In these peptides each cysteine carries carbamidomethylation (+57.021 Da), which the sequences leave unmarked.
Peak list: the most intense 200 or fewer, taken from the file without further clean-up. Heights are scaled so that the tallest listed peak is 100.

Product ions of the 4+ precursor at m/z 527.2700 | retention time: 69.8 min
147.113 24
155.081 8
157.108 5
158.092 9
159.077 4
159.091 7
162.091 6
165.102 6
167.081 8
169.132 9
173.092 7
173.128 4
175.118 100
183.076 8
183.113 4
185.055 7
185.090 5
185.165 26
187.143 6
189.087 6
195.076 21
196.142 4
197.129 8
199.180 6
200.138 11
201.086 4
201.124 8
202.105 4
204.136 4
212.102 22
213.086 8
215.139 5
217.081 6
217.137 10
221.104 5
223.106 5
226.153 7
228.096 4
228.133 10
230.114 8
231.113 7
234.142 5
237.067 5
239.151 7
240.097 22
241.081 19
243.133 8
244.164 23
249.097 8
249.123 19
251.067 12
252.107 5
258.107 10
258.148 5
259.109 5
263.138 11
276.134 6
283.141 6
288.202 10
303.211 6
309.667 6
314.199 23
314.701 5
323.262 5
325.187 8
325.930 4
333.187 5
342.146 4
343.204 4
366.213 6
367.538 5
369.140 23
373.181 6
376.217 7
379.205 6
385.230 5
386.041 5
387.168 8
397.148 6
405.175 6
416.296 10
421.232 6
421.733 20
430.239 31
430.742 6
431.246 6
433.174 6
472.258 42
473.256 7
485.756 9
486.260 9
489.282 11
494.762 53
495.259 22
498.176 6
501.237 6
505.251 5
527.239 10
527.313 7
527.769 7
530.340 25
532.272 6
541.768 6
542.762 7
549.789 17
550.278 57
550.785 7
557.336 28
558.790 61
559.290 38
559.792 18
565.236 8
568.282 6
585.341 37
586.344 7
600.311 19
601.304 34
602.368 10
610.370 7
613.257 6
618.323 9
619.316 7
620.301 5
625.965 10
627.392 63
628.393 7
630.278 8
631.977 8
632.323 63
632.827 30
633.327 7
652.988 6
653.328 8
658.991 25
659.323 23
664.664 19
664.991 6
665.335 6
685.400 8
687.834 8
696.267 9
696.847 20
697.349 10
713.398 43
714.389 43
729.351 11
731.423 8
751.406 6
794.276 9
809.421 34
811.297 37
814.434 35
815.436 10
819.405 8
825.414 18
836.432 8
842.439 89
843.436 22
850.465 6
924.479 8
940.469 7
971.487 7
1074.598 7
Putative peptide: IVRSEQEFQEQLESARR selected as M+1
Chance of being right: 90%
PTMs: none; Calculated monoisotopic mass: 2104.0661 Da; Share of listed intensity explained: 56%; Cleavages seen: 11 of 16; Protein: Methylcrotonoyl-CoA carboxylase subunit alpha, mitochondrial (MCCC1, Q96RQ3); Location: 217-233; Order not fixed by the main ion series: V2-E5, S14-R16
Fragment matches:
157.108  y1-H2O
158.092  y1-NH3
159.077  SA internal
175.118  y1
185.165  a2
189.087  SE-CO internal
215.139  LE-CO internal
217.081  SE internal
230.114  EQ-CO internal
240.097  EQ-H2O internal
243.133  LE internal
258.107  EQ internal
276.134  FQ internal
309.667  y5²⁺
314.199  y2-NH3
366.213  y6²⁺
373.181  RSE internal
385.230  y3-NH3
387.168  QEF-H2O internal
405.175  QEF internal
421.232  y7-H2O²⁺
421.733  y7-NH3²⁺
430.239  y7²⁺
430.742  y7²⁺ M+1
431.246  y7²⁺ M+2
472.258  y4-NH3
485.756  y8-H2O²⁺
486.260  y8-H2O²⁺ M+1
489.282  y4
494.762  y8²⁺
501.237  RSEQ internal
549.789  y9-H2O²⁺
550.278  b9-H2O²⁺
557.336  a5
558.790  y9²⁺
559.290  y9²⁺ M+1
559.792  y9²⁺ M+2
585.341  b5
586.344  b5 M+1
600.311  y5-H2O
601.304  y5-NH3
618.323  y5
632.323  y10²⁺
632.827  y10²⁺ M+1
633.327  y10²⁺ M+2
664.664  y16³⁺
685.400  a6
687.834  b11²⁺
696.847  y11²⁺
697.349  y11²⁺ M+1
713.398  b6
714.389  y6-NH3
731.423  y6
814.434  a7
815.436  a7 M+1
825.414  b7-NH3
842.439  b7
843.436  b7 M+1
971.487  b8-H2O

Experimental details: Taxon: Homo sapiens. Experimental condition: material: colon mucosa biopsy (sigmoid); clinical group: ulcerative colitis (non-inflamed tissue); method: nanoLC C18, Q Exactive Plus, positive DDA, label-free. Proteins were digested with trypsin. Ions fragmented via HCD.